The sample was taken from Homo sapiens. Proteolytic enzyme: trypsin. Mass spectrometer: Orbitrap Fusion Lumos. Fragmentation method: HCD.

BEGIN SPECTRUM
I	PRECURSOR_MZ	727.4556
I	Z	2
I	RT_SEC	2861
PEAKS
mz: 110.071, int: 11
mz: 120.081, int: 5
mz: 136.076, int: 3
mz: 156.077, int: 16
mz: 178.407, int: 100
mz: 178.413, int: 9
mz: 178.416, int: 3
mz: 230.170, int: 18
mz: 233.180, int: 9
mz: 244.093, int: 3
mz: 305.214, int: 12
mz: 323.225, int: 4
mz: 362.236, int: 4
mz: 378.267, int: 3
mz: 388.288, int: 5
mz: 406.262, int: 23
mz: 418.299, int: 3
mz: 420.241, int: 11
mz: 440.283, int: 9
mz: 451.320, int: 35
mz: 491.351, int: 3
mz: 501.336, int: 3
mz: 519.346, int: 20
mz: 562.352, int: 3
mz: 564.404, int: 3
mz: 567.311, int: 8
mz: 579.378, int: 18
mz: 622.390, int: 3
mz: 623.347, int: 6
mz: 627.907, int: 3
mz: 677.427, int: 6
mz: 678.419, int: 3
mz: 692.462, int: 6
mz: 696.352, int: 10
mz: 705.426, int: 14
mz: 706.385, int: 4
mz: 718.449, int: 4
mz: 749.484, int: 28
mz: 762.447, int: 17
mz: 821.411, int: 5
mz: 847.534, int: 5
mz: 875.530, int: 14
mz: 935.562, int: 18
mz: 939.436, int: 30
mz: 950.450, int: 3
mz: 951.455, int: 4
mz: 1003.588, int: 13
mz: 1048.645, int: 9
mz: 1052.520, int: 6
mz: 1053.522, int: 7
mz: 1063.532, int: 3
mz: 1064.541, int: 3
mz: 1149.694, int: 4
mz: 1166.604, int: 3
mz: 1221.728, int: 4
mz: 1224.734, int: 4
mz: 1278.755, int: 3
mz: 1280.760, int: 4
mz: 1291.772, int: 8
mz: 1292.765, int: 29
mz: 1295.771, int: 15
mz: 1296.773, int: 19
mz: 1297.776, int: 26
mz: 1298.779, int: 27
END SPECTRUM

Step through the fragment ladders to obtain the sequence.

The 2+ precursor ion, m/z 727.4556, has neutral mass 1452.897 Da.

Reading the y ions from the C-terminus, with water plus a proton (19.018) as the start:
y1 451.320: +432.302 = K(+304.21)
y2 579.378: +128.058 = Q
y3 692.462: +113.084 = L/I
y4 749.484: +57.022 = G
y5 935.562: +186.078 = W
y6 1048.645: +113.083 = L/I
What is left from the last y ion to MH+: 405.26 = T with the terminal +304.21

b series, read from the N-terminus, starting from a proton (1.007):
b1 406.262: +405.255 = T with the terminal +304.21
b2 519.346: +113.084 = L/I
b3 705.426: +186.080 = W
b4 762.447: +57.021 = G
b5 875.530: +113.083 = L/I
b6 1003.588: +128.058 = Q
Final b -> MH+ less water: 432.31 = K(+304.21)

Record: peptide [TMTpro]-TLWGIQK[TMTpro], matched; mass 1452.895 Da, calculated. Telling L from I takes more than these masses.

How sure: 99%
Peak annotations: y1+ = 451.320; y4+ = 749.484; b1+ = 406.262; b2+ = 519.346; y2+ = 579.378; y5+ = 935.562; b4+ = 762.447; b3+ = 705.426; b5+ = 875.530; b6+ = 1003.588; whole tag = 305.214; y6+ = 1048.645; y3+ = 692.462; a3+ = 677.427; a5+ = 847.534; precursor-H2O++ = 718.449; y2-NH3+ = 562.352; b2-H2O+ = 501.336; a2+ = 491.351; a1+ = 378.267